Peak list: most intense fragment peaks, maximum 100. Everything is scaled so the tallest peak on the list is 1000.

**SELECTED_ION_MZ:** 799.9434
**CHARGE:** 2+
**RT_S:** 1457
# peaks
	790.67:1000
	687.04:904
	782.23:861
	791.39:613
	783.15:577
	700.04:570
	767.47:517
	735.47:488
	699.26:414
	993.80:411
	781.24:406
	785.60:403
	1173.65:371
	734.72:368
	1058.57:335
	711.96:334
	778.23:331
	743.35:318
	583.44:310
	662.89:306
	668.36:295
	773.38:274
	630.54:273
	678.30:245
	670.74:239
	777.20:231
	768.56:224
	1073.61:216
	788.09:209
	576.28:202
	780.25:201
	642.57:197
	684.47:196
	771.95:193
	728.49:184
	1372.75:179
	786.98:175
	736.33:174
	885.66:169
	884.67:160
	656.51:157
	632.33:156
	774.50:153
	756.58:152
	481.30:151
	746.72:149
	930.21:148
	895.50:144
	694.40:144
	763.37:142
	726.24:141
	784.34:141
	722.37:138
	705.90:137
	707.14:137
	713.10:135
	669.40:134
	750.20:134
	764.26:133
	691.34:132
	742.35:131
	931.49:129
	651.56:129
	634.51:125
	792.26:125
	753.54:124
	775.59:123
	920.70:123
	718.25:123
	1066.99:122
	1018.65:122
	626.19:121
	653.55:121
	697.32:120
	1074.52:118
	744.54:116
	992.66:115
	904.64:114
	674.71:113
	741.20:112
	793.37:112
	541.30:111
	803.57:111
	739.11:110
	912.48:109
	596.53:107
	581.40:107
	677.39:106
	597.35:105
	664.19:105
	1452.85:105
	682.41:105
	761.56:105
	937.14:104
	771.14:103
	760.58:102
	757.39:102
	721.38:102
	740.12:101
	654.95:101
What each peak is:
y5	581.40
y6	668.36
y7	767.47
y8	895.50
y9	1058.57
y10	1173.65
y12	1372.75
y12++	687.04
y13++	743.35
b5	541.30
b8	931.49
b9	1018.65
b13	1452.85
precursor-H2O++	790.67
y6 M+1	669.40
y7 M+1	768.56
Peptide call: LIAQDYKVSYSLAK
Estimated probability: 0.99
Alternatives: none in contention
PTMs: none
Chemical formula: C74H119N17O22
Share of listed intensity explained: 23%
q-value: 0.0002
Organism: Equus caballus

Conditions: The analysed material came from Equus caballus. Digestion was done with trypsin. What were the spectra measured on? Orbitrap Fusion. MS2 resolution: low (0.5 m/z tolerance).